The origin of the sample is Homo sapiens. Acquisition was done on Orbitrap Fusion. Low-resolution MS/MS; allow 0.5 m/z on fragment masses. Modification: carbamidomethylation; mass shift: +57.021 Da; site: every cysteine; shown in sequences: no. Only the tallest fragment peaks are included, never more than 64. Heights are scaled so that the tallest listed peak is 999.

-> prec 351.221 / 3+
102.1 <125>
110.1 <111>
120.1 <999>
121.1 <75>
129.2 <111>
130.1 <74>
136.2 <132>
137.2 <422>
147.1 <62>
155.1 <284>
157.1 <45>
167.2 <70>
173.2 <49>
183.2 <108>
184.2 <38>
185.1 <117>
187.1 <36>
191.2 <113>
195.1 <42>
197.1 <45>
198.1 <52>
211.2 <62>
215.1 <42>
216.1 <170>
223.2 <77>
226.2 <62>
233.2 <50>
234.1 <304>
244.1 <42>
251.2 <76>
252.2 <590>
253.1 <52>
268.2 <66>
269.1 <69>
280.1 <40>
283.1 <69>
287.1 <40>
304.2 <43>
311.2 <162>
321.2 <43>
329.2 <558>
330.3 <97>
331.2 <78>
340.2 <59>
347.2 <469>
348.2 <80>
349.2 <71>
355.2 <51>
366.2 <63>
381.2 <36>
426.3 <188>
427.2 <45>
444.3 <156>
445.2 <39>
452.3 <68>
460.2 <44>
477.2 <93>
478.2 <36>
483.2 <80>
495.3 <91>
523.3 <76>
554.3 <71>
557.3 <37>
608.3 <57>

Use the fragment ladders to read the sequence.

A neutral mass of 1050.641 Da follows from the precursor at m/z 351.221 with charge 3+.

Reading from the C-terminal end, the y series starts at water plus a proton (19.018):
y 155.1: +136.1 = a gap of unknown composition
y 252.2: +97.1 = P
y 366.2: +114.0 = N
y 495.3: +129.1 = E
y 608.3: +113.0 = L/I
Last y ion to whole peptide (MH+): 443.3 = a gap of unknown composition

b fragments, read from the N-terminus, starting with one proton (1.007):
b 234.1: +233.1 = a gap of unknown composition
b 347.2: +113.1 = L/I
b 444.3: +97.1 = P
b 557.3: +113.0 = L/I

These singly charged ions give only part of the sequence: <233.1>LPLENP<136.1>. Any L could be I.

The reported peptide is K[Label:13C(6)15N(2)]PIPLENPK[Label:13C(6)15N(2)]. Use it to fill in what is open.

- K[Label:13C(6)15N(2)]P: calculated 233.162, observed 233.1
- K[Label:13C(6)15N(2)]: calculated 136.109, observed 136.1
The whole peptide comes to 1050.641 Da, against 1050.641 measured.

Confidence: 0.99
Assignments: 137.2 is y(1)-H2O | 155.1 is y(1) | 216.1 is b(2)-H2O | 234.1 is b(2) | 252.2 is y(2) | 329.2 is b(3)-H2O | 347.2 is b(3) | 366.2 is y(3) | 426.3 is b(4)-H2O | 427.2 is b(4)-H2O M+1 | 444.3 is b(4) | 445.2 is b(4) M+1 | 477.2 is y(4)-H2O | 495.3 is y(4) | 557.3 is b(5) | 608.3 is y(5)